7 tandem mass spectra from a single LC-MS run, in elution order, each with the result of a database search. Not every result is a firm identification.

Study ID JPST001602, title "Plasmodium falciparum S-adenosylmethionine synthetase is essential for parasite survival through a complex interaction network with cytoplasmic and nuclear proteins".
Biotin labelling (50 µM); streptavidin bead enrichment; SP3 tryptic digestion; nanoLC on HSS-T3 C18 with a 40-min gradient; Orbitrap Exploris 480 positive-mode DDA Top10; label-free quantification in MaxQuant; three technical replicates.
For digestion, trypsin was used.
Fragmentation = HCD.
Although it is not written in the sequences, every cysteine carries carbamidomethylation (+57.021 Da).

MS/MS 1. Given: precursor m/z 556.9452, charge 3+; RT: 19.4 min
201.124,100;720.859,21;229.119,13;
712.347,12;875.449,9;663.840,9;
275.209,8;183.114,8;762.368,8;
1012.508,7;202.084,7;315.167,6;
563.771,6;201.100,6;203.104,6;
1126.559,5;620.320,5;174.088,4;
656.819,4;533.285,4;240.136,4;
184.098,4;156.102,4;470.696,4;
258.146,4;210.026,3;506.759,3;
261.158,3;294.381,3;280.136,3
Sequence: DLNSLNHINDEEKK 0.99
Calculated mass: 1667.8115 Da | Explained intensity: 82% | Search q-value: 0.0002
Peak annotations: 275.209 [y2+], 533.285 [y4+], 762.368 [y6+], 875.449 [y7+], 1012.508 [y8+], 506.759 [y8++], 1126.559 [y9+], 563.771 [y9++], 620.320 [y10++], 663.840 [y11++], 720.859 [y12++], 229.119 [b2+], 258.146 [y4-H2O++], 712.347 [y12-NH3++], 201.124 [a2+], 315.167 [a3+], 174.088 [NS-CO internal], 202.084 [NS internal]

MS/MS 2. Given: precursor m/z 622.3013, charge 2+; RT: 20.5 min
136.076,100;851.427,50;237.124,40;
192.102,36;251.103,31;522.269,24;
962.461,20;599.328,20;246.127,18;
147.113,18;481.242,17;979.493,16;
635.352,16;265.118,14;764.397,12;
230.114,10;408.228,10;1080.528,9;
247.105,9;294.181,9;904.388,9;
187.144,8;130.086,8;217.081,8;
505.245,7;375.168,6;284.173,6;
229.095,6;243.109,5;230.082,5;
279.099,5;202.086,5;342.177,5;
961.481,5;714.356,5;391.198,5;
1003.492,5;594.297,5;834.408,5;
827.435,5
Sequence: YTQSEINNFK 0.99
Calculated mass: 1242.5881 Da | Explained intensity: 72% | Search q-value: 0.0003
Peak annotations: 147.113 [y1+], 294.181 [y2+], 408.228 [y3+], 522.269 [y4+], 635.352 [y5+], 764.397 [y6+], 851.427 [y7+], 979.493 [y8+], 1080.528 [y9+], 265.118 [b2+], 130.086 [y1-NH3+], 391.198 [y3-NH3+], 505.245 [y4-NH3+], 834.408 [y7-NH3+], 961.481 [y8-H2O+], 962.461 [y8-NH3+], 481.242 [y8-H2O++], 247.105 [b2-H2O+], 375.168 [b3-H2O+], 237.124 [a2+], 217.081 [SE internal], 229.095 [NN internal], 230.114 [TQ internal], 342.177 [INN internal], 136.076 [imm(Y)]

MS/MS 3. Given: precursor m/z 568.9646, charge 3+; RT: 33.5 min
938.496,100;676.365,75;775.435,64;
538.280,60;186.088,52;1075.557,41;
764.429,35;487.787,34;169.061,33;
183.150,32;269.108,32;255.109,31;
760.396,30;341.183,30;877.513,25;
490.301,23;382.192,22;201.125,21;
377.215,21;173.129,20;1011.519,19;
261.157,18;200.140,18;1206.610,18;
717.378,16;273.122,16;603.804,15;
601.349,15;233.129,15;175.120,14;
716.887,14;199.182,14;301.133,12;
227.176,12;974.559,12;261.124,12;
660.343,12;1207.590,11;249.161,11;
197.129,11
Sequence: ANSLIMHYVGEITTR 0.99
Calculated mass: 1703.8665 Da | Explained intensity: 72% | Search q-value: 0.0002
Peak annotations: 175.120 [y1+], 377.215 [y3+], 490.301 [y4+], 676.365 [y6+], 775.435 [y7+], 938.496 [y8+], 1075.557 [y9+], 538.280 [y9++], 1206.610 [y10+], 603.804 [y10++], 660.343 [y11++], 716.887 [y12++], 760.396 [y13++], 186.088 [b2+], 273.122 [b3+], 169.061 [b2-NH3+], 255.109 [b3-H2O+], 1011.519 [b9-H2O+], 173.129 [SL-CO internal], 199.182 [LI-CO internal], 201.125 [SL internal], 227.176 [LI internal], 269.108 [MH internal], 301.133 [HY internal], 382.192 [IMH internal]

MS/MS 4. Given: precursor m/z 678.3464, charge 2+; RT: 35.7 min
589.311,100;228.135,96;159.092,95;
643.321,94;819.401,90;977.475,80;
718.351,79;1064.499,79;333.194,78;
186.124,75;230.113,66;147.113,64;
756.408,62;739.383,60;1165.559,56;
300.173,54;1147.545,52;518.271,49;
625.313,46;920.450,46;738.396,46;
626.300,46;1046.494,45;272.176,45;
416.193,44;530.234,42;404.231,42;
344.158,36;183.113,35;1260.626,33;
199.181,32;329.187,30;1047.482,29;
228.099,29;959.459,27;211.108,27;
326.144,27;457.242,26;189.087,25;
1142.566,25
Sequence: NVEESLFNYIK 0.90
Calculated mass: 1354.6769 Da | Explained intensity: 12% | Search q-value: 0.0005
Peak annotations: 147.113 [y1+], 1142.566 [y9+], 819.401 [b7+], 186.124 [a2+]
Probably mixed in: INTQWLLTSGTTEANAWK [z=3] - 228.135 [b2+], 333.194 [y2+], 404.231 [y3+], 457.242 [b4+], 518.271 [y4+], 589.311 [y5+], 643.321 [b5+], 718.351 [y6+], 756.408 [b6+], 920.450 [y8+], 977.475 [y9+], 1064.499 [y10+]

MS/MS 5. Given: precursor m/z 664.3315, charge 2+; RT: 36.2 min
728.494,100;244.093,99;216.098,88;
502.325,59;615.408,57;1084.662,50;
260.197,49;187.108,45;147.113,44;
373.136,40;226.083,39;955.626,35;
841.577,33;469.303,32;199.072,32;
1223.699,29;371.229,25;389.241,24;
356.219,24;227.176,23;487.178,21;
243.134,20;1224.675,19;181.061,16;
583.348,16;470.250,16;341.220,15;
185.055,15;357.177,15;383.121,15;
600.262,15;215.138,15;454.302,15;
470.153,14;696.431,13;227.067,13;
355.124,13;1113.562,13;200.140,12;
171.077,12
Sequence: DVSFNIDNYLK 0.70
Peak annotations: 147.113 [y1+], 260.197 [y2+], 1113.562 [y9+], 187.108 [a2+]
Probably mixed in: NEENILILEIK [z=2] - 244.093 [b2+], 373.136 [b3+], 389.241 [y3+], 487.178 [b4+], 502.325 [y4+], 600.262 [b5+], 615.408 [y5+], 728.494 [y6+], 841.577 [y7+], 1084.662 [y9+]

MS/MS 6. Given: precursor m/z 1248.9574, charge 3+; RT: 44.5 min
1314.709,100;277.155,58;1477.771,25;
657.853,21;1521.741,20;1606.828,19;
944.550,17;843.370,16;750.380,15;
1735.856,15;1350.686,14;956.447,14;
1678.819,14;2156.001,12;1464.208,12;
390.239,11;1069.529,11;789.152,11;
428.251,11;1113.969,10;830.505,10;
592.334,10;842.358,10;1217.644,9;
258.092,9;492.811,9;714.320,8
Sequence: LYISNLDNISDDILKEYEEYPCINTQELIVK 0.90
Calculated mass: 3743.8492 Da | Explained intensity: 66% | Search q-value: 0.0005
Peak annotations: 830.505 [y7+], 944.550 [y8+], 1217.644 [y10+], 1314.709 [y11+], 657.853 [y11++], 1477.771 [y12+], 1606.828 [y13+], 1735.856 [y14+], 277.155 [b2+], 390.239 [b3+], 1069.529 [y17-H2O++], 258.092 [PC internal], 428.251 [ISNL internal], 714.320 [PCINTQ internal]

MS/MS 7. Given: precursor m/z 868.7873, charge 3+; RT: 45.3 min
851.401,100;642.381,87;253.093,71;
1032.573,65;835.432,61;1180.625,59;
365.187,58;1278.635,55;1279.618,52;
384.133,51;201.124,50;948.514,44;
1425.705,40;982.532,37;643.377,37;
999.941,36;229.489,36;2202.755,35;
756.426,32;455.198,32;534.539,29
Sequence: DLEIHNLIDTNFFYINPGVIEK 0.90
Calculated mass: 2603.3272 Da | Explained intensity: 41% | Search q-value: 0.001
Peak annotations: 642.381 [y6+], 756.426 [y7+], 1032.573 [y9+], 835.432 [b7+], 948.514 [b8+], 1278.635 [b11+], 1425.705 [b12+], 201.124 [a2+]